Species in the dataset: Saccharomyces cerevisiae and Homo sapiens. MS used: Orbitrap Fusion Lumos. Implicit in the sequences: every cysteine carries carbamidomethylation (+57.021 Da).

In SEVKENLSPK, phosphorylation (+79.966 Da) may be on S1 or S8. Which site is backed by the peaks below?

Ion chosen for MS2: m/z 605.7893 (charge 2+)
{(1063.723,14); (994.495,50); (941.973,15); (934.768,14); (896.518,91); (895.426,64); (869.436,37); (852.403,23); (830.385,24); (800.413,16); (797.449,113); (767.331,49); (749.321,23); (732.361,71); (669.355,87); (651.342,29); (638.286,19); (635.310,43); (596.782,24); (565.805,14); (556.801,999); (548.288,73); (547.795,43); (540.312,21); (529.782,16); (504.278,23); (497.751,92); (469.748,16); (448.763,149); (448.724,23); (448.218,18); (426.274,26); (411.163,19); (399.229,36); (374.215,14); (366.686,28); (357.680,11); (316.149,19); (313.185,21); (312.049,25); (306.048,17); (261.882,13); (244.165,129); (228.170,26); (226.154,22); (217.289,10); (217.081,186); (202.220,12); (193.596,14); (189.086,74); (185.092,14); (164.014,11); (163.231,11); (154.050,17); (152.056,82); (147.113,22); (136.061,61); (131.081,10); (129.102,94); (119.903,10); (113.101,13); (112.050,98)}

S8 is the modified position, so the peptide reads SEVKENLS[Phospho]PK. Placement on S8 fits b2+ at 217.081, y8++ at 497.751 and y7+ at 895.426; placement on S1 does not.

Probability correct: 0.99
Peaks accounted for: parent-H3PO4++ at 556.801, b2+ at 217.081, y8-H3PO4++ at 448.763, y2+ at 244.165, y7-H3PO4+ at 797.449, y1-H2O+ at 129.102, y8++ at 497.751, y8-H3PO4+ at 896.518, y6-H3PO4+ at 669.355, a2+ at 189.086, y7+ at 895.426, y8+ at 994.495, y6+ at 767.331, b8-H3PO4+ at 869.436, y7-H3PO4++ at 399.229, internal VK at 228.170, y4-H3PO4+ at 426.274, parent-H2O++ at 596.782, y6-H2O+ at 749.321, y2-H2O+ at 226.154, y1+ at 147.113, y3-H3PO4+ at 313.185, y5-H3PO4+ at 540.312, y5+ at 638.286, b3+ at 316.149, y3+ at 411.163, y7++ at 448.218, b7+ at 800.413